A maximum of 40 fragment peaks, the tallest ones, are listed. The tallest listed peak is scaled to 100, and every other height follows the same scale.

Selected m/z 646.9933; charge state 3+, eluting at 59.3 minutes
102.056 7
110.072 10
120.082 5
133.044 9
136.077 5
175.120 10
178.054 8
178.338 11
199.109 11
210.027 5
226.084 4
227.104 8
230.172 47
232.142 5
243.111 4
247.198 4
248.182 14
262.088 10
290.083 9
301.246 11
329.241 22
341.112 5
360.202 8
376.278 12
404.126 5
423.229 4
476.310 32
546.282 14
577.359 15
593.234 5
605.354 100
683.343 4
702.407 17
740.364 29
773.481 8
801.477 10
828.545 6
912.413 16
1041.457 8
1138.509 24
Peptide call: [+229.1629]-VFEPVPEGDGHWQGR - 99%
PTMs: a TMT 6/10/11-plex tag on the N-terminus | Elemental formula: C85[13C]4H128N23[15N]O25 | Cleavages seen: 13 of 14 | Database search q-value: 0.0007 | From protein: Meteorin-like protein (METRNL, Q641Q3) | Precursor neutral mass: 1937.958 Da
Annotation:
102.06 → immonium E
110.07 → immonium H
120.08 → immonium F
175.12 → y1+
199.11 → internal EP-CO
227.10 → internal EP
230.17 → tag ion
232.14 → y2+
301.25 → a1+
329.24 → b1+
360.20 → y3+
423.23 → internal EPVP
476.31 → b2+
546.28 → y4+
577.36 → a3+
593.23 → internal PEGDGH
605.35 → b3+
683.34 → y5+
702.41 → b4+
740.36 → y6+
773.48 → a5+
801.48 → b5+
912.41 → y8+
1041.46 → y9+
1138.51 → y10+

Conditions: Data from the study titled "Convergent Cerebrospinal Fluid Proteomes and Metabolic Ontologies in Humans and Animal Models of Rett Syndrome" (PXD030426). Organisms in this study: Homo sapiens and Rattus norvegicus. Tissue lysed in 8 M urea Tris buffer with protease and phosphatase inhibitors, trypsin digested overnight, TMT labelled and pooled; analysed on Orbitrap Fusion Lumos. Enzyme used for proteolysis: trypsin. Instrument: Orbitrap Fusion Lumos; fragmentation: HCD.